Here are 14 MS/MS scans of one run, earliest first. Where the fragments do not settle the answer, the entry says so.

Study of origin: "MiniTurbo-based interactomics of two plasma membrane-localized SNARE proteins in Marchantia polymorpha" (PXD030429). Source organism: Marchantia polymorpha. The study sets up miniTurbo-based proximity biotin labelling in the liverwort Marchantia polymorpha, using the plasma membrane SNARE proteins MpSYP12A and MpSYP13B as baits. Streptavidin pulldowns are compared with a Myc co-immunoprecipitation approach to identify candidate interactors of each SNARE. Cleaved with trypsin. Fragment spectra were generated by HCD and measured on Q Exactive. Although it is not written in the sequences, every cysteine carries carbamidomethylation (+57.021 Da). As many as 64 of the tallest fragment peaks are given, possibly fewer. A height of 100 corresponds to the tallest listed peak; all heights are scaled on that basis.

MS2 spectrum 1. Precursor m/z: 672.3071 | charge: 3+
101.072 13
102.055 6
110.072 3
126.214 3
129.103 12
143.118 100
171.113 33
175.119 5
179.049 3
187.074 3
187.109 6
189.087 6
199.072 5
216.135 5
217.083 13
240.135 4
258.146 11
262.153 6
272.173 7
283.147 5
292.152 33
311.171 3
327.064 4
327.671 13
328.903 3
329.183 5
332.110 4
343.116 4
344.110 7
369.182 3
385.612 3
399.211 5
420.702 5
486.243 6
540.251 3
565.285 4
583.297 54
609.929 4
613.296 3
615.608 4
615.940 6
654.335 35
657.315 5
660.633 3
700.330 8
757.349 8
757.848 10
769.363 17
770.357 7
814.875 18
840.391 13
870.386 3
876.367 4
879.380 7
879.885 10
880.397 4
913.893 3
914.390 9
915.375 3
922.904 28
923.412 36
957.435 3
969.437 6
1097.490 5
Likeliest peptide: GLSEDNSSKQEADAPSHSR 99%
Elemental formula: C79H127N27O35
Protein: C2H2-type domain-containing protein (AXG93_2294s1380, A0A176WEI8)
Organism: Marchantia polymorpha
Stretches of unproven order: G1-L2
Assigned peaks:
imm(Q) 101.072
imm(E) 102.055
imm(H) 110.072
a2 143.118
b2 171.113
y1 175.119
int. AD 187.074
int. SE-CO 189.087
int. SE-H2O 199.072
int. SK 216.135
int. SE 217.083
b3-H2O 240.135
b3 258.146
y2 262.153
y5-H2O^2+ 283.147
y5^2+ 292.152
y6^2+ 327.671
int. SED 332.110
b4-H2O 369.182
y3 399.211
y8^2+ 420.702
y4 486.243
y10-H2O^2+ 540.251
y5-H2O 565.285
y5 583.297
y11^2+ 613.296
y17^3+ 615.608
y17^3+ 13C 615.940
y6 654.335
y13^2+ 700.330
y14^2+ 757.349
y14^2+ 13C 757.848
y7 769.363
y15^2+ 814.875
y8 840.391
y16-H2O^2+ 870.386
y16^2+ 879.380
y16^2+ 13C 879.885
y17-H2O^2+ 913.893
y17-NH3^2+ 914.390
y17^2+ 922.904
y17^2+ 13C 923.412
y9 969.437
y10 1097.490

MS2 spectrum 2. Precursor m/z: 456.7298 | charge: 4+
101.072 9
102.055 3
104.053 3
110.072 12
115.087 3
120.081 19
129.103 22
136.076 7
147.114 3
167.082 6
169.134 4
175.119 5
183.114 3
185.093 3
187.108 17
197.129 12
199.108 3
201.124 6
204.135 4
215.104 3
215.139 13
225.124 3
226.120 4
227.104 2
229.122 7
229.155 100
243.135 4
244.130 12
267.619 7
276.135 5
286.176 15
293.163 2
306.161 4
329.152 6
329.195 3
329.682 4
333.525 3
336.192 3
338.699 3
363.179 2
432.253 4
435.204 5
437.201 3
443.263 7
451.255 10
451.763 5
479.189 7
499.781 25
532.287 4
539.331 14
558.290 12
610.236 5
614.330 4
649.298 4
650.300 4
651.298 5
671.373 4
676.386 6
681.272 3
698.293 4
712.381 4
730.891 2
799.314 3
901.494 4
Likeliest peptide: QTHEMAQPPQHPLGPR 90%
Elemental formula: C78H122N26O23S
Protein: GYF domain-containing protein (AXG93_1962s1710, A0A176WEG7)
Organism: Marchantia polymorpha
Stretches of unproven order: Q1-A6, P9-Q10, P12-L13, G14-P15
Assigned peaks:
a1 101.072
imm(E) 102.055
imm(M) 104.053
imm(H) 110.072
y1 175.119
y3 329.195
y9^3+ 333.525
y6^2+ 338.699
int. PQH 363.179
y8^2+ 451.255
b4-NH3 479.189
y9^2+ 499.781
y5 539.331
b5-NH3 610.236
y6 676.386
b6-NH3 681.272
b6 698.293
y8 901.494

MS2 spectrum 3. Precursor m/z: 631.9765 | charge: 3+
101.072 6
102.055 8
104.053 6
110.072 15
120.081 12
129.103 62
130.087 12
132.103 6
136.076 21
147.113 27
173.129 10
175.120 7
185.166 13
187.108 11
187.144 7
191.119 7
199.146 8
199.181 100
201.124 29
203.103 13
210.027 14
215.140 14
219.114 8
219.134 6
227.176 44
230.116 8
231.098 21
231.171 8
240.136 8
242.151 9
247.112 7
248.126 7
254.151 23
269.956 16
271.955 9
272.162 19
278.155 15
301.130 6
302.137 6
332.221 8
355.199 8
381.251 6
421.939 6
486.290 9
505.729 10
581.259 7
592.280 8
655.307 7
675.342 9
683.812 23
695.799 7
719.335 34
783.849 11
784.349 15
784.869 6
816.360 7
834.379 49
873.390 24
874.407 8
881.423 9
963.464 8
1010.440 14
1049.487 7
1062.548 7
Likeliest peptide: LLTEAGGEIHGSHGQEMK 99%
Elemental formula: C79H128N24O28S
Protein: non-specific serine/threonine protein kinase (AXG93_2752s1760, A0A176VUW8)
Organism: Marchantia polymorpha
Stretches of unproven order: G7-I9, S12-H13, G14-E16
Assigned peaks:
imm(Q) 101.072
imm(E) 102.055
imm(M) 104.053
imm(H) 110.072
y1-H2O 129.103
y1-NH3 130.087
y1 147.113
int. LT-CO 187.144
a2 199.181
int. TE-CO 203.103
int. LT 215.140
b2 227.176
int. TE 231.098
y2 278.155
int. TEA 302.137
y9^2+ 505.729
y5 592.280
y12^2+ 655.307
y13^2+ 683.812
y14^2+ 719.335
y15^2+ 783.849
y15^2+ 13C 784.349
y7 816.360
y16^2+ 834.379
y8 873.390
b17^2+ 874.407
y9 1010.440

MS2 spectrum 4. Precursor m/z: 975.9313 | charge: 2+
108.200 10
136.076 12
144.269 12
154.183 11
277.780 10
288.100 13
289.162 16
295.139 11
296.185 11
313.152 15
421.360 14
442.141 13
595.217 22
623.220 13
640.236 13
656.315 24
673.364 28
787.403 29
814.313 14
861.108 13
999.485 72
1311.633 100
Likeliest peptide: SSMNGYPSQPDNPSSINR 90%
Elemental formula: C79H123N25O31S
Stretches of unproven order: S1-Y6, P7-Q9, P10-D11, P13-I16, N17-R18
Assigned peaks:
imm(Y) 136.076
b3-H2O 288.100
y2 289.162
int. PSQ-H2O 295.139
int. PSQ 313.152
b6-NH3 623.220
b6 640.236
y12^2+ 656.315
y6 673.364
y7 787.403
y9 999.485
y12 1311.633

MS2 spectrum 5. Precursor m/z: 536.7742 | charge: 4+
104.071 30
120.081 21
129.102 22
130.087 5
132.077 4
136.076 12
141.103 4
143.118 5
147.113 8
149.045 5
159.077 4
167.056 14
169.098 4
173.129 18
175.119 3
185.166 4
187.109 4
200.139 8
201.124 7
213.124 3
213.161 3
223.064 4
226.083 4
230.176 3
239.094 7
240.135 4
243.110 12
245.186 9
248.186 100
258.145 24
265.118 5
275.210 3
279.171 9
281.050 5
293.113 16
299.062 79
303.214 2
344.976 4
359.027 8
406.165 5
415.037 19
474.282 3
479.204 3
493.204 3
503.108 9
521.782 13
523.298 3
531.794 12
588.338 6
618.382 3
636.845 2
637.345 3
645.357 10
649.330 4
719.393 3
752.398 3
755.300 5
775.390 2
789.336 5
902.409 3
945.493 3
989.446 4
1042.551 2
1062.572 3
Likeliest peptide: NQYSFDVNIDSNKTEIKK with an M+1 precursor 90%
Elemental formula: C93H147N25O33
Stretches of unproven order: N1-Q2, S11-K13, T14-I16
Assigned peaks:
imm(F) 120.081
y1-H2O 129.102
y1-NH3 130.087
imm(Y) 136.076
y1 147.113
b2-NH3 226.083
b2 243.110
y2 275.210
b3 406.165
y8^2+ 474.282
b4 493.204
y9^2+ 531.794
y10^2+ 588.338
y5 618.382
y11-NH3^2+ 636.845
y11-NH3^2+ 13C 637.345
y11^2+ 645.357
y13^2+ 752.398
b6 755.300
y9 1062.572

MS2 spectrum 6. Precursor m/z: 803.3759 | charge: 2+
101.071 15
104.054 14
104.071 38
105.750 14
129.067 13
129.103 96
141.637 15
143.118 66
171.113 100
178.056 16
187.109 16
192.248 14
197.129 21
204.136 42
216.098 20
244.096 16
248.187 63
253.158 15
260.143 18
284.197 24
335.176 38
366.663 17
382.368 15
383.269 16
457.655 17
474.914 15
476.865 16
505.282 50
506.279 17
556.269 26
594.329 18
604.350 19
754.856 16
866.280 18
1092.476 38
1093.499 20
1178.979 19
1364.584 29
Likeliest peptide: GLAGSQDDEEVGLMKG 90%
Elemental formula: C65H108N18O27S
Protein: Sugar phosphate transporter domain-containing protein (Mp_6g01940, A0AAF6BMK8)
Organism: Marchantia polymorpha
Stretches of unproven order: G1-L2, A3-E10, G12-L13, K15-G16
Assigned peaks:
imm(Q) 101.071
imm(M) 104.054
a2 143.118
b2 171.113
y2-NH3 187.109
y2 204.136
int. AGS 216.098
y3 335.176
y5 505.282
y6 604.350

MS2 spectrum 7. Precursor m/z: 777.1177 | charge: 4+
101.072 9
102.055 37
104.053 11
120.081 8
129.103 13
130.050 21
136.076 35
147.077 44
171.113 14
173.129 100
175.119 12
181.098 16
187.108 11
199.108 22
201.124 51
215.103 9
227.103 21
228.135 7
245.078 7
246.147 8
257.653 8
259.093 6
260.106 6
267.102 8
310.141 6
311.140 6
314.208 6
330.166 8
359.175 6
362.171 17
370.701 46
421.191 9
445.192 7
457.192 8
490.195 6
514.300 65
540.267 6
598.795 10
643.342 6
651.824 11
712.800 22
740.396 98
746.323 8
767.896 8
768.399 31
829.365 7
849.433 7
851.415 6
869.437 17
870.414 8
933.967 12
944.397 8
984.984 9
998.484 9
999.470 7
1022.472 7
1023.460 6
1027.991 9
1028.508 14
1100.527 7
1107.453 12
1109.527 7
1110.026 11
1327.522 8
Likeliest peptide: TVEDLNSEYSTGIREQSPTEEPEPLER 99%
Elemental formula: C130H205N35O53
Protein: J domain-containing protein (AXG93_2189s1230, A0A176WQV3)
Organism: Marchantia polymorpha
Stretches of unproven order: T1-V2, L5-E8, Y9-T11, G12-S17, P18-T19, P24-E26
Assigned peaks:
imm(Q) 101.072
imm(E) 102.055
imm(Y) 136.076
int. GI 171.113
a2 173.129
y1 175.119
int. PT-H2O 181.098
int. PT 199.108
b2 201.124
int. EP 227.103
int. LN 228.135
int. ED 245.078
y4^2+ 257.653
int. EE 259.093
b3 330.166
y6^2+ 370.701
b4 445.192
int. PTEE 457.192
y4 514.300
b5-H2O 540.267
y10^2+ 598.795
y5 643.342
y6 740.396
y7 869.437
y16^2+ 933.967
y8 998.484
y19-H2O^2+ 1100.527
y19^2+ 1109.527
y19^2+ 13C 1110.026

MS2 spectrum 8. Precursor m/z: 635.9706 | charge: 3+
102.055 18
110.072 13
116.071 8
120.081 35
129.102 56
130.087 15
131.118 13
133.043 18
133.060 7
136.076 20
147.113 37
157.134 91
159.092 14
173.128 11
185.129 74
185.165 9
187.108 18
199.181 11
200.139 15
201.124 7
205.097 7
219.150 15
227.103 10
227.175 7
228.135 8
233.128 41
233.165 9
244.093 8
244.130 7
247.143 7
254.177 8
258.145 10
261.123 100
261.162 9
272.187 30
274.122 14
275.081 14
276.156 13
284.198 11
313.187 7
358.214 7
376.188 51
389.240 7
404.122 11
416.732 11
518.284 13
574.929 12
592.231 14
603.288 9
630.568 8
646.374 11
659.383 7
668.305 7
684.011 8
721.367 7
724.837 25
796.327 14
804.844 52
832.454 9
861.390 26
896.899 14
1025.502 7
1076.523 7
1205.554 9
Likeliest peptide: LAICNEEEDWKEIEK 99%
Elemental formula: C82H128N20O30S
Protein: NADH dehydrogenase [ubiquinone] 1 alpha subcomplex subunit 5 (AXG93_2024s1100, A0A176VJ67)
Organism: Marchantia polymorpha
Stretches of unproven order: N5-E6, E8-D9
Assigned peaks:
imm(E) 102.055
y1-H2O 129.102
y1-NH3 130.087
imm(C(cam)) 133.043
y1 147.113
a2 157.134
imm(W) 159.092
b2 185.129
y2-H2O 258.145
y2 276.156
y3 389.240
int. CNE 404.122
y6^2+ 416.732
y4 518.284
y9^2+ 603.288
y5 646.374
y11^2+ 724.837
y12-NH3^2+ 796.327
y12^2+ 804.844
y6 832.454
y13^2+ 861.390
y14^2+ 896.899
y8 1076.523
y9 1205.554

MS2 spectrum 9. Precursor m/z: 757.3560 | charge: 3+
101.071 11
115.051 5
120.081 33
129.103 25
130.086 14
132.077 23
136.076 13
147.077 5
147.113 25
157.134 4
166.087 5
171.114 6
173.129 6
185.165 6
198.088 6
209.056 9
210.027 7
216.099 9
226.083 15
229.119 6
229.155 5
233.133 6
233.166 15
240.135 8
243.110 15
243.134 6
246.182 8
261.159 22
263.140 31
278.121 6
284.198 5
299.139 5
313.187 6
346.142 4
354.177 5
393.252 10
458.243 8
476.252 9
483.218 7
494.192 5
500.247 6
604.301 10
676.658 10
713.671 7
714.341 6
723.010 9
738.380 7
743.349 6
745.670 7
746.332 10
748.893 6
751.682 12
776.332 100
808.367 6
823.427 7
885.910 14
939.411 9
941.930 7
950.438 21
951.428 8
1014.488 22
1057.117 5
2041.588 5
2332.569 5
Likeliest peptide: NQKEGVEYDADRDLEDFVK 90%
Elemental formula: C97H148N26O37
Protein: protein disulfide-isomerase (AXG93_763s1270, A0A176WRD3)
Organism: Marchantia polymorpha
Stretches of unproven order: N1-Q2, G5-E7, Y8-D9, A10-D16
Assigned peaks:
imm(Q) 101.071
imm(F) 120.081
y1-H2O 129.103
y1-NH3 130.086
imm(Y) 136.076
y1 147.113
b2-NH3 226.083
y2-NH3 229.155
b2 243.110
y2 246.182
b3-NH3 354.177
y3 393.252
b4-NH3 483.218
b4 500.247
y10^2+ 604.301
y17^3+ 676.658
y12^2+ 743.349
p-NH3^3+ 751.682
b14-H2O^2+ 808.367
y15^2+ 885.910
b16^2+ 939.411
y16-NH3^2+ 941.930
y16^2+ 950.438
y17^2+ 1014.488

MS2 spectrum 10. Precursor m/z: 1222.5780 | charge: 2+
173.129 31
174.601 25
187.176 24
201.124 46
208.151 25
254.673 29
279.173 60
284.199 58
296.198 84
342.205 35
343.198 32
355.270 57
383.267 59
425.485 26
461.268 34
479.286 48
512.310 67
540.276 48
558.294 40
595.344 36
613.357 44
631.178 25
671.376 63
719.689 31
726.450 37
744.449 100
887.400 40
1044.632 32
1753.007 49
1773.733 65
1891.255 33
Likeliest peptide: AAVTSQLPGETDEEYAAYSSQVK 60%
Assigned peaks:
b4 343.198
y4 461.268
b6-H2O 540.276
b6 558.294
b7 671.376
y16^2+ 887.400

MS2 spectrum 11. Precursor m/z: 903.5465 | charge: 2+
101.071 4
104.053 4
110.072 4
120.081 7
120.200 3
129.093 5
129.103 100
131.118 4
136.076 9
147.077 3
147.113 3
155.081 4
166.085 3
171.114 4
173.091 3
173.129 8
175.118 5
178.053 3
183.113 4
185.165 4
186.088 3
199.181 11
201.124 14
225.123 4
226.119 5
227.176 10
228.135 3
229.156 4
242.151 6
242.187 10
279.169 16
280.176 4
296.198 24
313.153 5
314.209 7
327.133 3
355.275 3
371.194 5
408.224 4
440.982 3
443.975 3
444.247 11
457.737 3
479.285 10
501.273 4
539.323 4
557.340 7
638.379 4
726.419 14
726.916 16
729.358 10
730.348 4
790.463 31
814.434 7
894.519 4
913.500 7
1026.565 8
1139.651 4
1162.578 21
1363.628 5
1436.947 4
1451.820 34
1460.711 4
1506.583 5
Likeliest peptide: ILKPGGTLIVQEPLATR 90%
Elemental formula: C82H144N22O23
Protein: Anamorsin homolog (Mp_5g14280, A0AAF6BI97)
Organism: Marchantia polymorpha
Stretches of unproven order: P4-I9, Q11-E12, P13-T16
Assigned peaks:
imm(Q) 101.071
y1 175.118
a2 199.181
b2 227.176
int. PGGT 313.153
b3 355.275
y5-H2O 539.323
y5 557.340
y14^2+ 726.419
y14^2+ 13C 726.916
y15^2+ 790.463
y7 814.434
y8 913.500
y14 1451.820

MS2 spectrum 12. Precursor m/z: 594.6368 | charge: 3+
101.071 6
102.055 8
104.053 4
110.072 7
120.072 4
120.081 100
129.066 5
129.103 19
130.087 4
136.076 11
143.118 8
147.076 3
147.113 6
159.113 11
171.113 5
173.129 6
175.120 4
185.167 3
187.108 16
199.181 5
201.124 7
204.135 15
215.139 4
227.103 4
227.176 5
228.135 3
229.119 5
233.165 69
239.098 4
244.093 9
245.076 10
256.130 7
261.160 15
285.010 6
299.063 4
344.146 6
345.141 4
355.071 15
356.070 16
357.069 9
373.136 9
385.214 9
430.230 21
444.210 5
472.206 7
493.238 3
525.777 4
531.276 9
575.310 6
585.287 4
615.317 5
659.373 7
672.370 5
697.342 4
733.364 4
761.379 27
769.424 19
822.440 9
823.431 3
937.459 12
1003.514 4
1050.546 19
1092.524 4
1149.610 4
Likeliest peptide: FLGADEVLDYKTPEGK 99%
Elemental formula: C81H124N18O27
Stretches of unproven order: F1-L2, G3-A4, D5-E6, P13-E14
Assigned peaks:
int. GA-CO 101.071
imm(E) 102.055
imm(F) 120.081
int. GA 129.066
y1-H2O 129.103
y1-NH3 130.087
imm(Y) 136.076
int. LG-CO 143.118
y1 147.113
int. LG 171.113
y2-NH3 187.108
int. EV-CO 201.124
y2 204.135
int. PE 227.103
int. EV 229.119
a2 233.165
int. GAD 244.093
int. DE 245.076
b2 261.160
int. DEV 344.146
int. GADE 373.136
y4 430.230
y9^2+ 525.777
y5 531.276
y10^2+ 575.310
y6 659.373
y12^2+ 697.342
y14^2+ 761.379
y7 822.440
y8 937.459
y9 1050.546
y10 1149.610

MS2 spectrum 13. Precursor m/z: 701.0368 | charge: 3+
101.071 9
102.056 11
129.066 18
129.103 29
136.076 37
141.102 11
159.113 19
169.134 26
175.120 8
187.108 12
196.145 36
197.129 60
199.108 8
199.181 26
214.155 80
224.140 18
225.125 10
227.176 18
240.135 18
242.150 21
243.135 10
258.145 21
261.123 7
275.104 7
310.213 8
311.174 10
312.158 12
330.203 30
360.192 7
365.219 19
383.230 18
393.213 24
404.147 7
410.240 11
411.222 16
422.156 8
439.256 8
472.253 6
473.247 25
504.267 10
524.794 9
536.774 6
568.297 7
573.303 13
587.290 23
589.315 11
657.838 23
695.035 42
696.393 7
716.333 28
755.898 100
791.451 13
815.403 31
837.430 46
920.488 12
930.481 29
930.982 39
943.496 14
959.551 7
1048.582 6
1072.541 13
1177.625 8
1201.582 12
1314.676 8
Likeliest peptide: QISVYPVLEEKVENPNSR 99%
Elemental formula: C92H149N25O31
Stretches of unproven order: Q1-I2, S3-V4, P6-V7, P15-N16
Assigned peaks:
a1 101.071
imm(E) 102.056
imm(Y) 136.076
int. SV-CO 159.113
int. PV-CO 169.134
y1 175.120
int. SV 187.108
int. PV 197.129
a2 214.155
b2-H2O 224.140
b2-NH3 225.125
int. EK-H2O 240.135
b2 242.150
int. LE 243.135
int. EK 258.145
int. YP 261.123
int. PVL 310.213
b3-H2O 311.174
b3-NH3 312.158
int. VYP 360.192
b4-H2O 410.240
b4-NH3 411.222
int. PVLE 439.256
y8^2+ 472.253
y4 473.247
y9^2+ 536.774
int. PVLEE 568.297
b5-H2O 573.303
y5 587.290
y11^2+ 657.838
p-H2O^3+ 695.035
int. PVLEEK 696.393
y6 716.333
y13^2+ 755.898
y7 815.403
y14^2+ 837.430
b16^2+ 920.488
y16^2+ 930.481
y16^2+ 13C 930.982
y8 943.496
y9 1072.541
y10 1201.582
y11 1314.676

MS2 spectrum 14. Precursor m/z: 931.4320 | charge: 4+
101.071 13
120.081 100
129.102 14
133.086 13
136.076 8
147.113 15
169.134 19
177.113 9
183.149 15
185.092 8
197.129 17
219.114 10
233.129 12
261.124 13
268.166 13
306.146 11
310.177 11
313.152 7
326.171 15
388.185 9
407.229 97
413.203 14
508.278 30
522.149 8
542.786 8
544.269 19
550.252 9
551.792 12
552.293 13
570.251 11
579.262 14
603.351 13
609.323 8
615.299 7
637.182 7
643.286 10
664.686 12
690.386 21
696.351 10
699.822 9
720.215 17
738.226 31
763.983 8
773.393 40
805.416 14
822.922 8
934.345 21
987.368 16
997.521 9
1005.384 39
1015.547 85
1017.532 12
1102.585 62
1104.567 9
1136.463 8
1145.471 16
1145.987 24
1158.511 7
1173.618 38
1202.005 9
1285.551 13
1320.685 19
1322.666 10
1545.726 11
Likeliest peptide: SDDGM(+15.99)DTPVAPGSSSKPADDSQAGLFASPLDSPVPYK 90%
Elemental formula: C159H244N40O61S
Protein: J domain-containing protein (AXG93_2189s1230, A0A176WQV3)
Organism: Marchantia polymorpha
Stretches of unproven order: S1-M5, P8-V9, P11-G24, P29-L30, P33-V34
Assigned peaks:
imm(Q) 101.071
imm(F) 120.081
y1-H2O 129.102
imm(Y) 136.076
y1 147.113
int. PV-CO 169.134
int. SP 185.092
int. PV 197.129
int. FA 219.114
int. PY-CO 233.129
int. PY 261.124
int. PVA 268.166
int. FAS 306.146
y2 310.177
int. APGS 313.152
int. PLD 326.171
y3 407.229
int. DTPV 413.203
y9^2+ 508.278
b5 522.149
y10-H2O^2+ 542.786
y10^2+ 551.792
y10^2+ 13C 552.293
y5 603.351
int. PLDSPV 609.323
b6 637.182
y6 690.386
b7-H2O 720.215
b7 738.226
y7 805.416
b9 934.345
b10-H2O 987.368
b10 1005.384
y9 1015.547
y10 1102.585
b24-H2O^2+ 1136.463
b24^2+ 1145.471
y11 1173.618
b25^2+ 1202.005
y12 1320.685